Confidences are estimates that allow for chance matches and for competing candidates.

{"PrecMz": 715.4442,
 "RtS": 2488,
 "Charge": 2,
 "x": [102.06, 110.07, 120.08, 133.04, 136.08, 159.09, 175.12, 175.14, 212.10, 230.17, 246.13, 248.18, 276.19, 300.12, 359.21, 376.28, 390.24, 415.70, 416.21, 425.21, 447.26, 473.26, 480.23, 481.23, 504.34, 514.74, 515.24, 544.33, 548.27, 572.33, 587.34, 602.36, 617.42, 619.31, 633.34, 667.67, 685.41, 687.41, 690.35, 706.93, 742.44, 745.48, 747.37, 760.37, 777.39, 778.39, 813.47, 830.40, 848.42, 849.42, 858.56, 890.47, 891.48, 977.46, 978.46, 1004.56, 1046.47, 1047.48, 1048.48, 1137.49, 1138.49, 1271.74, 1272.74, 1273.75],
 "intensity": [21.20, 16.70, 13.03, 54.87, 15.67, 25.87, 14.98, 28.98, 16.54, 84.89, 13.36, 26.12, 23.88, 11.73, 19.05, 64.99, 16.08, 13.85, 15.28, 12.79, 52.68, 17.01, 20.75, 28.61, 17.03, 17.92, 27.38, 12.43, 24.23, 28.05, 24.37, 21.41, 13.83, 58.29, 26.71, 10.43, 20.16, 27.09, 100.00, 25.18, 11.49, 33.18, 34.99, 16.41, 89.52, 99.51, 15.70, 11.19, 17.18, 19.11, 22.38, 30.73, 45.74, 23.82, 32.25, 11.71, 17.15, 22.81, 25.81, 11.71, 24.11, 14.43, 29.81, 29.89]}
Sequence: [TMT6plex]-ENVLGALQK[TMT6plex] (0.99)
Mass error: +2.3 ppm; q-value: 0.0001; Stretches of unproven order: none
Marked peaks: 102.06 immonium E, 230.17 whole tag, 359.21 b_1, 376.28 y_1, 473.26 b_2, 504.34 y_2, 544.33 a_3, 572.33 b_3, 617.42 y_3, 685.41 b_4, 706.93 p-NH3^2, 742.44 b_5, 745.48 y_5, 813.47 b_6, 858.56 y_6

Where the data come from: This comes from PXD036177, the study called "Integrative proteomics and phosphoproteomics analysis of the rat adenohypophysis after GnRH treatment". Sample source (organism): Rattus norvegicus. Recorded for this sample: material: adenohypophysis; multiplexed conditions: negative control and GnRH (gonadorelin) treated. Protease: trypsin. Instrument: Q Exactive HF; fragmentation: HCD.